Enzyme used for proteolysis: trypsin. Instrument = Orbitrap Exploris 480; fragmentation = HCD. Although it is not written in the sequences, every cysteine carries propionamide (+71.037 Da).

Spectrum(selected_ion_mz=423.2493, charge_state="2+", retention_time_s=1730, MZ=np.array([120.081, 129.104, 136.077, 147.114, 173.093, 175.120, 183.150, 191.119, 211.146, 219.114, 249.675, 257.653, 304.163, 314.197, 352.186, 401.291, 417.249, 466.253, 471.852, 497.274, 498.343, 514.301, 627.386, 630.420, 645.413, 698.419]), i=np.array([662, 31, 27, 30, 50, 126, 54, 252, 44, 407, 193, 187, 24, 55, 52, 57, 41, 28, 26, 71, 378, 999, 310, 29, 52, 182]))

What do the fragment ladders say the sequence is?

The precursor at m/z 423.2493 with charge 2+ has a neutral mass of 844.484 Da.

y series, C-terminal residue first, counted from water plus a proton (19.018):
y1 175.120: +156.102 = R
y2 304.163: +129.043 = E
y3 417.249: +113.086 = L/I
y4 514.301: +97.052 = P
y5 627.386: +113.085 = L/I
y6 698.419: +71.033 = A
Subtracting the last y ion from MH+: 147.07 = F

Record: peptide FALPIER, matched; mass 844.481 Da, calculated. The mass differences alone cannot distinguish L from I.

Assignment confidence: firm
Annotated peaks:
- y4, 514.301
- imm. F, 120.081
- b2, 219.114
- y5, 627.386
- a2, 191.119
- y4^2, 257.653
- y6, 698.419
- y1, 175.120
- y4-NH3, 497.274
- y5^2, 314.197
- LP-CO internal, 183.150
- LP internal, 211.146
- y3, 417.249
- y2, 304.163